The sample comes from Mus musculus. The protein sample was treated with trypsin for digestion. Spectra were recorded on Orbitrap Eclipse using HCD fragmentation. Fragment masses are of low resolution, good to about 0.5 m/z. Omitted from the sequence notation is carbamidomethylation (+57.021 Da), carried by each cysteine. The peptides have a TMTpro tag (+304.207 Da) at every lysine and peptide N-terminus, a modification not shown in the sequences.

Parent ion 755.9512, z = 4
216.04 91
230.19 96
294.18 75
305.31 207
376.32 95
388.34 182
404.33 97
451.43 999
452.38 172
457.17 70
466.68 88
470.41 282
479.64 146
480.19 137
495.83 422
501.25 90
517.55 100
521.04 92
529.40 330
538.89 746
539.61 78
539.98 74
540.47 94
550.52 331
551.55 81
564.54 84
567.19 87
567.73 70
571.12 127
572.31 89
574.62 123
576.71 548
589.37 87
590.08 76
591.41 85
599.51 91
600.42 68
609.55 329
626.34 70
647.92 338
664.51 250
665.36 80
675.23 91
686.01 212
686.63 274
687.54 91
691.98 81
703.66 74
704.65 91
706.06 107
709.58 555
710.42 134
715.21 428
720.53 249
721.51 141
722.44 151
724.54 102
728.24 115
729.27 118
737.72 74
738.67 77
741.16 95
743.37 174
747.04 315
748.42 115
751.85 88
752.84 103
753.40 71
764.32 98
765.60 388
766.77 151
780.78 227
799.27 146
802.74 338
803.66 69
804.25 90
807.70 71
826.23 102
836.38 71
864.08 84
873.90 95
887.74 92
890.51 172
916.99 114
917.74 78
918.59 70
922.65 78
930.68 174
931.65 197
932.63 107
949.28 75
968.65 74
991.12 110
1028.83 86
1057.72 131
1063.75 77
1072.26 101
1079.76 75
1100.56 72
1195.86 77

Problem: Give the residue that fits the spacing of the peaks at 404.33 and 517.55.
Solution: The two peaks differ by 113.22; this matches leucine or isoleucine (L/I), residue mass 113.08.

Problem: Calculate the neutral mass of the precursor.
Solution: Computed: 3019.776 Da. Method: (m/z − 1.00728) × 4.

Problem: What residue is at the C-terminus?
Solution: K, that is, lysine.

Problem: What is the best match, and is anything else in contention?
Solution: VIGIDHIKELVDDSITNVK
Estimated confidence: 99%

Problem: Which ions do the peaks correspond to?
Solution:
451.43 → y1
538.89 → b9+++
576.71 → b10+++
715.21 → b14+++
765.60 → y4
647.92 → y9++
802.74 → b5
550.52 → y2
609.55 → b11+++
470.41 → b6++
664.51 → y3
743.37 → b8++
452.38 → y1 13C
766.77 → y4 13C
574.62 → b3
1072.26 → b14++
517.55 → b2
404.33 → b1
376.32 → a1
704.65 → y10++
751.85 → parent-H2O++++
1028.83 → b13++
864.08 → b10++
551.55 → y2 13C
665.36 → y3 13C
1195.86 → y8
807.70 → b9++
803.66 → b5 13C